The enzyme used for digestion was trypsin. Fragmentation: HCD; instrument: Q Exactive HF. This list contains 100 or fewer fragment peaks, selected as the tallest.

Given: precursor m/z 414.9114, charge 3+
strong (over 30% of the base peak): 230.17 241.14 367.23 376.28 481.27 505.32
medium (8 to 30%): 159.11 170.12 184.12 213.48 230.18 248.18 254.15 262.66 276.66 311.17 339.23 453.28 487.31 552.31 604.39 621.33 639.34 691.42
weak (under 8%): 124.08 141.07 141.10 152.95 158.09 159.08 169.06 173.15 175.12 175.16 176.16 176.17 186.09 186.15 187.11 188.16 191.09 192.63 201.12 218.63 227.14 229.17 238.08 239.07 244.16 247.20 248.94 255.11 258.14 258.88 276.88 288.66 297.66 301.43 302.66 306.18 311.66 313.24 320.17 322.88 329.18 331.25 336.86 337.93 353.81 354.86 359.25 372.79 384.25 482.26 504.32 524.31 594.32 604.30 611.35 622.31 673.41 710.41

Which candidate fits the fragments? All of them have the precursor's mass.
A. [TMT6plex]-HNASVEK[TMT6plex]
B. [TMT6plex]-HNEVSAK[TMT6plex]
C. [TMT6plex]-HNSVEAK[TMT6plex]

Answer: A, [TMT6plex]-HNASVEK[TMT6plex].

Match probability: 0.99
Marked peaks: int(AS-H2O) = 141.07, int(NA-CO) = 158.09, int(AS) = 159.08, int(SV-CO) = 159.11, b1++ = 184.12, int(NA) = 186.09, int(SV) = 187.11, intact tag = 230.17, b2++ = 241.14, y2-H2O++ = 244.16, int(ASV) = 258.14, b3++ = 276.66, b4-H2O++ = 311.17, b4-NH3++ = 311.66, b4++ = 320.17, a1 = 339.23, y1-NH3 = 359.25, b1 = 367.23, y1 = 376.28, a2 = 453.28, b2 = 481.27, y2-H2O = 487.31, y2 = 505.32, a3 = 524.31, b3 = 552.31, y3 = 604.39, a4 = 611.35, b4-H2O = 621.33, b4-NH3 = 622.31, b4 = 639.34, y4-H2O = 673.41, y4 = 691.42